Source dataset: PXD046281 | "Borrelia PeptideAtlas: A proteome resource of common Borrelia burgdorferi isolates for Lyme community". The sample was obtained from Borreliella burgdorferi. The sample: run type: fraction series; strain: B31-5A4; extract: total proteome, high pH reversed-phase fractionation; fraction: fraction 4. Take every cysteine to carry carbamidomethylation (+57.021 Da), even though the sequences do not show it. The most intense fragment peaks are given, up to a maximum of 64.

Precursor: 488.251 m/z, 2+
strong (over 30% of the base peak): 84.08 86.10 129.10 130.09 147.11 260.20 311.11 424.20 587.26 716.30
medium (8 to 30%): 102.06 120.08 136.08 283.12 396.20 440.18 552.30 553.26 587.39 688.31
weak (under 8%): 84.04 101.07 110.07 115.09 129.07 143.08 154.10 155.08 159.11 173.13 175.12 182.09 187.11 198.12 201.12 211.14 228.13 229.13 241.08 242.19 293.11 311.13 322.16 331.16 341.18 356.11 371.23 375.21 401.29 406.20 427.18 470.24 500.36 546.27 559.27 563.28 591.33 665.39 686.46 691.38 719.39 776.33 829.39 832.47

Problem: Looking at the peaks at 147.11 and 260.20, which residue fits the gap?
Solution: The gap amounts to 113.09; the matching residue is leucine or isoleucine (L/I) at residue mass 113.08.

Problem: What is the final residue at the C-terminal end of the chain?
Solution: It is lysine (K).

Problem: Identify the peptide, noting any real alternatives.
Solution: KN[Deamidated]N[Deamidated]N[Deamidated]IEIK
Estimated confidence: 90%

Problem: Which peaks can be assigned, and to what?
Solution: 86.10 is L/I immonium; 716.30 is b6; 129.10 is y1-18; 424.20 is y7^2; 147.11 is y1; 587.26 is b5; 130.09 is y1-17; 260.20 is y2; 84.08 is K-17 immonium; 102.06 is E immonium; 688.31 is a6; 84.04 is E-18 immonium; 406.20 is b7-18^2; 242.19 is y2-18; 829.39 is b7; 331.16 is a3; 371.23 is y3-18; 559.27 is a5